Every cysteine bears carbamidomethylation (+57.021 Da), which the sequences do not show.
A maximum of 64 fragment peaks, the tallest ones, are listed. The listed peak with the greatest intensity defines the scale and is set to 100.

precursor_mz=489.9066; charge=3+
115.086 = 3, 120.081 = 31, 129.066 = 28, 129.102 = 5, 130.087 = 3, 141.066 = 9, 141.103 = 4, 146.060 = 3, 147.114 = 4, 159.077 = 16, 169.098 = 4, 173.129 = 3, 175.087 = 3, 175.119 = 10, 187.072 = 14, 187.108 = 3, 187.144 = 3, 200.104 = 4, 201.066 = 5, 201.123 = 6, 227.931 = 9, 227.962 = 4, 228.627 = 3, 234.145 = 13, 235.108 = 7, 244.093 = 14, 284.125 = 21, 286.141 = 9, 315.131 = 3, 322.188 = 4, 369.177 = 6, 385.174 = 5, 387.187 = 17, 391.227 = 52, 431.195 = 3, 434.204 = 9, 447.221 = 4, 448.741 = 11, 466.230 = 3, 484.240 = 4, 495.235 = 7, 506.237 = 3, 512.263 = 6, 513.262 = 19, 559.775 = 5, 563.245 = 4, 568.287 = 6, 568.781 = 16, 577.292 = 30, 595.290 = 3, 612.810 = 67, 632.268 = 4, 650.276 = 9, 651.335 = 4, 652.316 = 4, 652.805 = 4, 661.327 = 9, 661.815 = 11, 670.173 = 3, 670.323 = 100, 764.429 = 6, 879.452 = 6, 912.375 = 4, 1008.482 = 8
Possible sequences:
- GADAQEDLRW(kyn)FR (prob. 90%)
Formula: C63H94N20O21 | Calculated monoisotopic mass: 1466.6902 Da | Share of listed intensity explained: 67% | Measured neutral mass: 1466.698 Da | Stretches of unproven order: G1-A2, L8-R9
Matched peaks:
115.086 = 3 "?", 120.081 = 31 "immonium F", 129.066 = 28 "b2", 129.102 = 5 "?", 130.087 = 3 "?", 141.066 = 9 "?", 141.103 = 4 "?", 146.060 = 3 "?", 147.114 = 4 "?", 159.077 = 16 "int. AD-28", 169.098 = 4 "?", 173.129 = 3 "?", 175.087 = 3 "?", 175.119 = 10 "y1", 187.072 = 14 "int. AD", 187.108 = 3 "?", 187.144 = 3 "?", 200.104 = 4 "int. AQ", 201.066 = 5 "?", 201.123 = 6 "?", 227.931 = 9 "?", 227.962 = 4 "?", 228.627 = 3 "?", 234.145 = 13 "?", 235.108 = 7 "?", 244.093 = 14 "b3", 284.125 = 21 "?", 286.141 = 9 "?", 315.131 = 3 "b4", 322.188 = 4 "y2", 369.177 = 6 "?", 385.174 = 5 "?", 387.187 = 17 "?", 391.227 = 52 "y5^2", 431.195 = 3 "?", 434.204 = 9 "?", 447.221 = 4 "y10^3", 448.741 = 11 "y6^2", 466.230 = 3 "?", 484.240 = 4 "?", 495.235 = 7 "y3-17", 506.237 = 3 "?", 512.263 = 6 "y3", 513.262 = 19 "y7^2", 559.775 = 5 "?", 563.245 = 4 "?", 568.287 = 6 "y8-18^2", 568.781 = 16 "y8-17^2", 577.292 = 30 "y8^2", 595.290 = 3 "?", 612.810 = 67 "y9^2", 632.268 = 4 "?", 650.276 = 9 "?", 651.335 = 4 "y4-17", 652.316 = 4 "?", 652.805 = 4 "?", 661.327 = 9 "?", 661.815 = 11 "y10-17^2", 670.173 = 3 "?", 670.323 = 100 "y10^2", 764.429 = 6 "?", 879.452 = 6 "y6-17", 912.375 = 4 "?", 1008.482 = 8 "y7-17"

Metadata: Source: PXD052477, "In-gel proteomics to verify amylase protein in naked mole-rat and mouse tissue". Organisms in this study: Mus musculus and Heterocephalus glaber. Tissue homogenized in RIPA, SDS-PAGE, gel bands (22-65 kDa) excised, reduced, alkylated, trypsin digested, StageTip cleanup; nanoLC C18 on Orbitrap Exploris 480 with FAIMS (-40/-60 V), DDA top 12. Conditions of this sample: extract: in-gel tryptic digest. The sample was digested using trypsin. Instrument used: Orbitrap Exploris 480. Fragmentation used: HCD.